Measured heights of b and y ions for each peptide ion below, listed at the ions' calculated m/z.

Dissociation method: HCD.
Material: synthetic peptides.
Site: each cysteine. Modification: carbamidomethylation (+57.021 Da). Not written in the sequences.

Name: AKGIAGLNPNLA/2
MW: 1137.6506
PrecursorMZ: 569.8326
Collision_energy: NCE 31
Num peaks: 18
200.139 13 b2
203.139 30 y2
257.161 3 b3
317.182 4 y3
363.219 3 b8^2
370.245 15 b4
411.745 4 b9^2
414.235 34 y4
441.282 13 b5
468.767 8 b10^2
498.303 9 b6
525.309 9 b11^2
528.278 8 y5
611.388 30 b7
725.430 100 b8
769.420 3 y8
822.483 2 b9
936.526 70 b10

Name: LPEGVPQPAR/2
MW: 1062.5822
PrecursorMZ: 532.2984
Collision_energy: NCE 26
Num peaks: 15
175.119 2 y1
211.144 9 b2
284.664 4 y5^2
340.187 7 b3
343.209 5 y3
397.208 5 b4
471.267 2 y4
475.756 100 y9^2
496.277 28 b5
568.320 96 y5
667.389 4 y6
721.388 2 b7
724.410 20 y7
853.453 24 y8
950.505 5 y9

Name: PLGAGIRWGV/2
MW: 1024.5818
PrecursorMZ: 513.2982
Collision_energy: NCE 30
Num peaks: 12
118.086 2 y1
211.144 24 b2
268.166 10 b3
339.203 5 b4
454.759 1 b9^2
464.772 2 y9^2
517.288 4 y4
630.372 3 y5
687.394 17 y6
758.431 8 y7
815.452 100 y8
928.536 32 y9

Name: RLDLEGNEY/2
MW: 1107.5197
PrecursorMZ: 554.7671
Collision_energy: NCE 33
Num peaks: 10
182.081 90 y1
270.192 9 b2
311.124 3 y2
385.219 60 b3
464.230 13 b8^2
498.303 51 b4
627.346 92 b5
684.367 45 b6
798.410 100 b7
927.453 75 b8

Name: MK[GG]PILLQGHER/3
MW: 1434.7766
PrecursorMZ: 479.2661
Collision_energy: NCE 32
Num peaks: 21
175.119 28 y1
221.114 6 y3^2
249.625 6 y4^2
304.162 9 y2
313.654 4 y5^2
370.196 8 y6^2
374.186 24 b2
426.738 11 y7^2
441.220 14 y3
483.280 5 y8^2
498.242 84 y4
531.806 55 y9^2
584.322 25 b4
626.300 100 y5
652.875 7 y10^2
697.407 31 b5
739.385 70 y6
810.491 4 b6
852.469 89 y7
965.553 18 y8
1062.605 6 y9

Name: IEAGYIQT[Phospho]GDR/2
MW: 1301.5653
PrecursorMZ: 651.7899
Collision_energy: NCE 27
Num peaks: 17
175.119 8 y1
243.134 91 b2
314.171 18 b3
347.167 19 y3
371.193 7 b4
385.166 4 y6^2
466.697 8 y7^2
528.181 8 y4
530.727 19 y9^2
534.256 14 b5
595.248 4 y10^2
656.240 24 y5
769.324 40 y6
932.387 18 y7
989.409 50 y8
1060.446 100 y9
1189.489 14 y10

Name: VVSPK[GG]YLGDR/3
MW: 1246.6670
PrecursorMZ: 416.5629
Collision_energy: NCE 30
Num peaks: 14
175.119 24 y1
199.144 27 b2
230.629 1 y4^2
286.176 5 b3
290.146 3 y2
313.187 1 b5^2
347.167 49 y3
433.230 6 y6^2
460.251 41 y4
481.756 100 y7^2
525.272 26 y8^2
623.315 55 y5
865.453 19 y6
962.505 9 y7